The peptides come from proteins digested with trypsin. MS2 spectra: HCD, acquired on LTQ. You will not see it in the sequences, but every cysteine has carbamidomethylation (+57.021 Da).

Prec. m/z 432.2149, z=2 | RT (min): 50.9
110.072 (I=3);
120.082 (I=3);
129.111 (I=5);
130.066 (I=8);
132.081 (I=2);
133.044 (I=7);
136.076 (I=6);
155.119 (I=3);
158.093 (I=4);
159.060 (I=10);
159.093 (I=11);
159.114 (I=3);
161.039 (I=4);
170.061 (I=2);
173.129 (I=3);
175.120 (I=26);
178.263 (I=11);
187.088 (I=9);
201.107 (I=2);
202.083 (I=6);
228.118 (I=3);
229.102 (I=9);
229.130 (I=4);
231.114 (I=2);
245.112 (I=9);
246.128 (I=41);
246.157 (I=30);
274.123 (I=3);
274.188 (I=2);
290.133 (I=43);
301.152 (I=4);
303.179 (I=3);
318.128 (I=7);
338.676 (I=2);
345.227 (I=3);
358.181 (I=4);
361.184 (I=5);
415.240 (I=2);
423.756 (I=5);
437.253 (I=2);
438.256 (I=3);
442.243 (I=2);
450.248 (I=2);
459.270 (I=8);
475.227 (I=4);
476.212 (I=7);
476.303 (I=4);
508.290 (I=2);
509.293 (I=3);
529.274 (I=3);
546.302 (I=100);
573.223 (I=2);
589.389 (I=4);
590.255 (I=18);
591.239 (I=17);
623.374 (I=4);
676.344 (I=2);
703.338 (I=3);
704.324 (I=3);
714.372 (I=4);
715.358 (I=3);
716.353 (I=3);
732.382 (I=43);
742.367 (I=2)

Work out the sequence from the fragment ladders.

The neutral mass of the precursor (m/z 432.2149, 2+) is 862.415 Da.

The y ions, taken from the C-terminus, build up from water plus a proton (19.018):
y1 175.120: +156.102 = R
y2 246.157: +71.037 = A
y3 345.227: +99.070 = V
y4 459.270: +114.043 = N
y5 546.302: +87.032 = S
y6 732.382: +186.080 = W
Last y ion to whole peptide (MH+): 131.04 = M

The peptide matched here is MWSNVAR; its mass is calculated as 862.412 Da.

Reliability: confident, 99%
Peak labels: 158.093: y1-NH3, 159.093: imm W, 175.120: y1, 202.083: internal-SN, 229.130: y2-NH3, 246.157: y2, 290.133: a2, 301.152: internal-SNV, 318.128: b2, 345.227: y3, 358.181: y6-NH3²⁺, 442.243: y4-NH3, 459.270: y4, 529.274: y5-NH3, 546.302: y5, 714.372: y6-H2O, 715.358: y6-NH3, 732.382: y6